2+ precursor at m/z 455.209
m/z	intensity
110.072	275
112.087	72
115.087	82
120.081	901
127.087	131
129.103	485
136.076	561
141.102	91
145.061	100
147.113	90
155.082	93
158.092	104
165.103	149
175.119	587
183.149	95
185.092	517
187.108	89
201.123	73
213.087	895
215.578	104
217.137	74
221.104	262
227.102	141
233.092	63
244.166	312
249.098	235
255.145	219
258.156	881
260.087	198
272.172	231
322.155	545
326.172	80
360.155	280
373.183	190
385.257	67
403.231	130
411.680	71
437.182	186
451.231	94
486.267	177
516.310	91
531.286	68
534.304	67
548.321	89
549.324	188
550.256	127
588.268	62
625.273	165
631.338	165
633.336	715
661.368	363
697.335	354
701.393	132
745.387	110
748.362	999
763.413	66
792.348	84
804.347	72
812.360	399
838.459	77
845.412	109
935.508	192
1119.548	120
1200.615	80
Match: PDFIDM[+15.9949]R, 99%
Modifications: oxidation on M6 | Formula: C39H60N10O13S | Calculated mass: 908.4062 Da | Source protein: V-type proton ATPase catalytic subunit A (LOC100842214, I1GVU2) | Position in protein: 471-477 | Species: Brachypodium distachyon | Neutral mass: 908.403 Da
Assignments: 112.087 (imm R-NH3); 120.081 (imm F); 158.092 (y1-NH3); 175.119 (y1); 185.092 (a2); 213.087 (b2); 258.156 (y2-CH4SO); 322.155 (y2); 360.155 (b3); 373.183 (y3-CH4SO); 437.182 (y3); 486.267 (y4-CH4SO); 588.268 (b5); 633.336 (y5-CH4SO); 697.335 (y5); 748.362 (y6-CH4SO); 812.360 (y6)

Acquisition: Taxon: Brachypodium distachyon. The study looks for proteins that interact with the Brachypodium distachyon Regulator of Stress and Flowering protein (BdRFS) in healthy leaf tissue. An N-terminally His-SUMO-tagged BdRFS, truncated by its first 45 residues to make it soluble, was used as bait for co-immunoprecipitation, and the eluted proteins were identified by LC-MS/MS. Recorded for this sample: material: leaf; health: healthy; extract: co-immunoprecipitation eluate, in-gel trypsin digest. Enzymatic digestion was performed using trypsin. Instrument used: Q Exactive HF. The software merged each recognised isotope cluster into one peak at charge 1.